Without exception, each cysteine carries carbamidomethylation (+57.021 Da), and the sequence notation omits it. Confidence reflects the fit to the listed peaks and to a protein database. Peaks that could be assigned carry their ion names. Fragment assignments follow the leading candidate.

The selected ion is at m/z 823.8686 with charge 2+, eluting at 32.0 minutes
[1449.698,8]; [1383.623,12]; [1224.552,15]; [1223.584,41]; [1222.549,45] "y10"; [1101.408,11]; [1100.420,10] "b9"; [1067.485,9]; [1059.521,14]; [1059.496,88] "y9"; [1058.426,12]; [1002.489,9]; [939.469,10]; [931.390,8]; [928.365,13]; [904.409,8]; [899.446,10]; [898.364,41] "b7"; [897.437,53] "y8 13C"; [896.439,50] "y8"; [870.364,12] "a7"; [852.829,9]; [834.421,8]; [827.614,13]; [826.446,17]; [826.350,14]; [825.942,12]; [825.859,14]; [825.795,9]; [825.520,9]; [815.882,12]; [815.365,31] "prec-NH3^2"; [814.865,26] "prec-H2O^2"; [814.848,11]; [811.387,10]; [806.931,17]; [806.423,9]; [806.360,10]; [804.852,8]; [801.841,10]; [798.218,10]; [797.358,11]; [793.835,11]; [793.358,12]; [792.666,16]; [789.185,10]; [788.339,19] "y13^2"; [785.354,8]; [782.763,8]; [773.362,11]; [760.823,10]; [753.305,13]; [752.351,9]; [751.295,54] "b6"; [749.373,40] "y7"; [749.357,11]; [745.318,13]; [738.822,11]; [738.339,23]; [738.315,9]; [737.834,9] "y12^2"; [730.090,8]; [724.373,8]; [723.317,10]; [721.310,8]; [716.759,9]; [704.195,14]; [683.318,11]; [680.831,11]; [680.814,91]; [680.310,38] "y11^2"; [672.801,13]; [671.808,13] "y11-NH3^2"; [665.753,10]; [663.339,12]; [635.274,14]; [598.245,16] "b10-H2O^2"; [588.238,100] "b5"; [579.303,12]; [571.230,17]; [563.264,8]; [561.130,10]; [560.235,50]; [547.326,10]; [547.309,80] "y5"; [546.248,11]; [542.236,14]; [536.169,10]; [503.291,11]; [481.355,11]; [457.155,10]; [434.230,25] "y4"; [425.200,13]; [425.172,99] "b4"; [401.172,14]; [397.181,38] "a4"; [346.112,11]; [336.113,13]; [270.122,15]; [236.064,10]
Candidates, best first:
1. ATDHYYFSDLTTGR	almost certain
Modified residues: none
Calculated monoisotopic mass: 1645.7372 Da
Bond coverage: 9 of 13
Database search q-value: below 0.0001
Precursor neutral mass: 1645.723 Da
Specificity: one end was not made by the enzyme
Residues whose order the peaks leave open: S8-D9, T11-R14

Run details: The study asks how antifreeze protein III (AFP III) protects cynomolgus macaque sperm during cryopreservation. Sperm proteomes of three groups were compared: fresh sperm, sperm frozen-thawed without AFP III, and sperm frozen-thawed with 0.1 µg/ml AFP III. Recorded for this sample: organism: Macaca fascicularis; material: sperm. The sample was digested using trypsin. The peptides were measured on timsTOF Pro.